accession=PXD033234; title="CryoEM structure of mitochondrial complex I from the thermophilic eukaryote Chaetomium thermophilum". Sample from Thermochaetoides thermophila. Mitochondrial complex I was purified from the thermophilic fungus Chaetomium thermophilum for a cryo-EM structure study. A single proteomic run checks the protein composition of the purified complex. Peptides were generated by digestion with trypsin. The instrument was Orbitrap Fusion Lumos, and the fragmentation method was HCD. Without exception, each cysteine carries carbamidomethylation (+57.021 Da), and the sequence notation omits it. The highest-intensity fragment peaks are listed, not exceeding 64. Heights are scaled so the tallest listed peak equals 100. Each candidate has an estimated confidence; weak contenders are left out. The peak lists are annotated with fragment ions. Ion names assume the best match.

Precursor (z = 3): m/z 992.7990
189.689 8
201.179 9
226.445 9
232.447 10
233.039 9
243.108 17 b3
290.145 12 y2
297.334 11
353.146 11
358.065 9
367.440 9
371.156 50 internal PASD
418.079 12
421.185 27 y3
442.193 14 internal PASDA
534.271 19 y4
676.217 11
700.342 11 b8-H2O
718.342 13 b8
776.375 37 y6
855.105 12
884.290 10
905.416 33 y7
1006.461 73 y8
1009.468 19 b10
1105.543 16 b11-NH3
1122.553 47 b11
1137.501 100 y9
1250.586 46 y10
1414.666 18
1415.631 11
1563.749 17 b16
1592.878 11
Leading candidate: GQGALGYAQYLPASDAYLMTENQLMDR, probability 99%
Modifications: none; Formula: C129H198N34O43S2; Explained intensity: 76%; Bonds covered: 13 of 26; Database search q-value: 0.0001; From protein: Mitochondrial respiratory chain complexes assembly protein rca1-like protein (CTHT_0029080, G0S820); Residues: 750-776; Taxon: Chaetomium thermophilum; Observed mass: 2975.375 Da